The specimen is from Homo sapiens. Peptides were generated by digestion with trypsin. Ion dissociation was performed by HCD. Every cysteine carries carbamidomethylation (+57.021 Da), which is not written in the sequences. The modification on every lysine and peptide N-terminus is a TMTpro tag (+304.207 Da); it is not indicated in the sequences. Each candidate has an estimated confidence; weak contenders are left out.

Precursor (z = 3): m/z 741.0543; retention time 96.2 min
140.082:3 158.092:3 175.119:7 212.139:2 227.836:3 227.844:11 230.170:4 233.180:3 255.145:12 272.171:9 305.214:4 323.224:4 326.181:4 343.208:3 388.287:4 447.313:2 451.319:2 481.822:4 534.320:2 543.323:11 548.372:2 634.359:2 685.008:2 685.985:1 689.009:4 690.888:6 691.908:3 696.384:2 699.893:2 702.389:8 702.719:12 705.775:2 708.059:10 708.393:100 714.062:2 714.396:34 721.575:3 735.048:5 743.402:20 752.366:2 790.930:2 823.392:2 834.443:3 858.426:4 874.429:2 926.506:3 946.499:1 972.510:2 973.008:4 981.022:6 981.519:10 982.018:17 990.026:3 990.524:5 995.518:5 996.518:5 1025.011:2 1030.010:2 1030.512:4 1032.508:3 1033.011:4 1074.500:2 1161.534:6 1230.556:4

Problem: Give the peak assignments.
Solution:
175.12  y1+
272.17  y2+
343.21  y3+
543.32  y5+
743.40  y7+
858.43  y8+
1074.50  y10+
1161.53  y11+
447.31  b2++
158.09  y1-NH3+
255.15  y2-NH3+
326.18  y3-NH3+
1230.56  y12-H3PO4+
481.82  b3-H3PO4++
690.89  b7-H3PO4++
790.93  b9-H3PO4++
834.44  b10-H3PO4++
874.43  b10-H2O++
926.51  b12-H3PO4++
708.39  precursor-H3PO4+++
735.05  precursor-H2O+++
305.21  intact tag

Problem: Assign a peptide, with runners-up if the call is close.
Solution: KRS[Phospho]SSEDAESLAPR (0.95)

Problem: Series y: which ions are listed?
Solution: y1, y2, y3, y5, y7, y8, y10 and y11.

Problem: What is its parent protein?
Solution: La-related protein 7 (LARP7, Q4G0J3), residues 296 to 309.